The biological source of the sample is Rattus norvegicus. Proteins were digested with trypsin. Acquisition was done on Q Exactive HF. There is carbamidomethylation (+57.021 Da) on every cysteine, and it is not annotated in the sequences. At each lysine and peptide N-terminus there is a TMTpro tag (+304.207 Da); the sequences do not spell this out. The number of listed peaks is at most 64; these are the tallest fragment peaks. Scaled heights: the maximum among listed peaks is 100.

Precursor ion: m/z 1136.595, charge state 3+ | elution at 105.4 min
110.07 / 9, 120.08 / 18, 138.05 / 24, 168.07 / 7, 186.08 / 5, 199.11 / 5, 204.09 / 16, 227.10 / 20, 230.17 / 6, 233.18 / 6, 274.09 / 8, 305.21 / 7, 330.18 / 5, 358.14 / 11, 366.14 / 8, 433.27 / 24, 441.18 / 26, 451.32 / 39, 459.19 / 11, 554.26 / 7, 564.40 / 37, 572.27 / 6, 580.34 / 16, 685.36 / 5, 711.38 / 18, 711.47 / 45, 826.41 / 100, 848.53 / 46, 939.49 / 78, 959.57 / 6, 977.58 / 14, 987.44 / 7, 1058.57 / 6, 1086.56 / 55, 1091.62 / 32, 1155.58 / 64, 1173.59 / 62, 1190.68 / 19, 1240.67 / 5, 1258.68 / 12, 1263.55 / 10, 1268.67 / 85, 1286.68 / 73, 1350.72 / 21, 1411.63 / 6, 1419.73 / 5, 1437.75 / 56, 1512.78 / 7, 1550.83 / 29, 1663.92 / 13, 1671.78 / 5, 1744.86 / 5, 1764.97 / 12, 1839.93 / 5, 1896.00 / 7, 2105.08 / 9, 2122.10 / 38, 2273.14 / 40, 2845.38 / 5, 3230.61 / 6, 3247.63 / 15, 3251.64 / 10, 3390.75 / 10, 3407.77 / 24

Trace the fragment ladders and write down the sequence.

Precursor: m/z 1136.595; charge: 3+; neutral mass: 3406.763 Da.

y series, C-terminal residue first, counted from water plus a proton (19.018):
y1 451.32: +432.30 = K(+304.21)
y2 564.40: +113.08 = L/I
y3 711.47: +147.07 = F
y4 848.53: +137.06 = H
y5 977.58: +129.05 = E
y6 1091.62: +114.04 = N
y7 1190.68: +99.06 = V
y8 1350.72: +160.04 = C(+57.02)
y9 1437.75: +87.03 = S
y10 1550.83: +113.08 = L/I
y11 1663.92: +113.09 = L/I
y12 1764.97: +101.05 = T
y13 1896.00: +131.03 = M
y15 2122.10: +226.10 = possibly E + P (order not shown)
End of the y ladder to MH+: 1285.67 = unidentified residues

For the b series, read from the N-terminus and start from a proton (1.007):
b1 433.27: +432.26 = Q with the terminal +304.21
b2 580.34: +147.07 = F
b3 711.38: +131.04 = M
b4 826.41: +115.03 = D
b5 939.49: +113.08 = L/I
b6 1086.56: +147.07 = F
b7 1173.59: +87.03 = S
b8 1286.68: +113.09 = L/I
b10 1512.78: +226.10 = possibly E + P (order not shown)
b12 1744.86: +232.08 = possibly M + T (order not shown)

Partial sequence: QFMDLFSL(226.10 Da)MTLLSCVNEHFLK. L = Leu or Ile.

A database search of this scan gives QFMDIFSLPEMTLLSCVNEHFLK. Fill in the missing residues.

226.10 = PE (calculated 226.095)
Whole peptide: calculated 3406.762 Da, measured 3406.763.

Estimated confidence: very strong
Peak assignments: y1 +K 451.32, y2 +L 564.40, y3 +F 711.47, y4 +H 848.53, y5 +E 977.58, y6 +N 1091.62, y7 +V 1190.68, y8 +C 1350.72, y9 +S 1437.75, y10 +L 1550.83, y11 +L 1663.92, y12 +T 1764.97, y13 +M 1896.00, y15 +PE 2122.10, b1 +Q 433.27, b2 +F 580.34, b3 +M 711.38, b4 +D 826.41, b5 +I 939.49, b6 +F 1086.56, b7 +S 1173.59, b8 +L 1286.68, b10 +PE 1512.78, b12 +MT 1744.86, y5-H2O 959.57, y9-H2O 1419.73, y15-NH3 2105.08, b7-H2O 1155.58, b8-H2O 1268.67, b13-H2O 1839.93, a6 1058.57, a8 1258.68, prec 3407.77, PE-CO internal 199.11, PE internal 227.10, PEM internal 358.14, PEMT internal 459.19, PEMTL internal 572.27, PEMTLL internal 685.36, immonium H 110.07, immonium F 120.08, cleaved tag 305.21